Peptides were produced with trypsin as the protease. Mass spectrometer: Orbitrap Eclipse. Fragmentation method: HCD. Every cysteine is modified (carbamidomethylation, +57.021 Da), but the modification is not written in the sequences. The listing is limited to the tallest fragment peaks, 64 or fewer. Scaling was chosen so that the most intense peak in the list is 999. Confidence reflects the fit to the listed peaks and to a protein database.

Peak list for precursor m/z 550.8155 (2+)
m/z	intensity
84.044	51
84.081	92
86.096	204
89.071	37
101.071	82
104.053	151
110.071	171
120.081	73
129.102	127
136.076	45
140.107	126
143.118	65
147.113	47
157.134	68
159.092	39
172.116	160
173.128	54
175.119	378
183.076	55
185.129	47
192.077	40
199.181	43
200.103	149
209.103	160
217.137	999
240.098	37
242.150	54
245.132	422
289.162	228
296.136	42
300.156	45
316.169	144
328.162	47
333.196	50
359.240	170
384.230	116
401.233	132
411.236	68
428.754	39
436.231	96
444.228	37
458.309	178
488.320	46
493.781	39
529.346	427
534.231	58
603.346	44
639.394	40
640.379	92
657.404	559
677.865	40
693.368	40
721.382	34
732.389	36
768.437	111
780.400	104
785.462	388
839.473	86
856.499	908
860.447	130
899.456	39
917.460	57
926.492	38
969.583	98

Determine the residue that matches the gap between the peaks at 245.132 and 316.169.
Taking the difference yields 71.037, in agreement with alanine (A), residue mass 71.037.

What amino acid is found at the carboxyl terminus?
Arginine, written R.

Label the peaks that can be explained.
175.119 -> y1 +R, 359.240 -> y2 +K[Propionyl], 458.309 -> y3 +V, 529.346 -> y4 +A, 657.404 -> y5 +Q, 785.462 -> y6 +Q, 856.499 -> y7 +A, 428.754 -> y7^2, 969.583 -> y8 +L, 245.132 -> b2 +ML, 316.169 -> b3 +A, 444.228 -> b4 +Q, 640.379 -> y5-NH3, 768.437 -> y6-NH3, 839.473 -> y7-NH3, 217.137 -> a2, 157.134 -> LA-CO internal, 185.129 -> LA internal, 200.103 -> AQ internal, 328.162 -> AQQ internal, 84.044 -> immonium Q-NH3, 86.096 -> immonium L/I, 101.071 -> immonium Q, 104.053 -> immonium M

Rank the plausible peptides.
MLAQQAVK[Propionyl]R
Certainty: 0.90

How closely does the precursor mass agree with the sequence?
Since the calculated m/z is 550.8159, the error works out to -0.7 ppm.

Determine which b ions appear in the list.
b2, b3 and b4.

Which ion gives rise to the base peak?
m/z 217.137 is assigned as a2, that is, the first 2 residues (ML), charge 1+, minus CO.

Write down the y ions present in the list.
y1, y2, y3, y4, y5, y6, y7 and y8.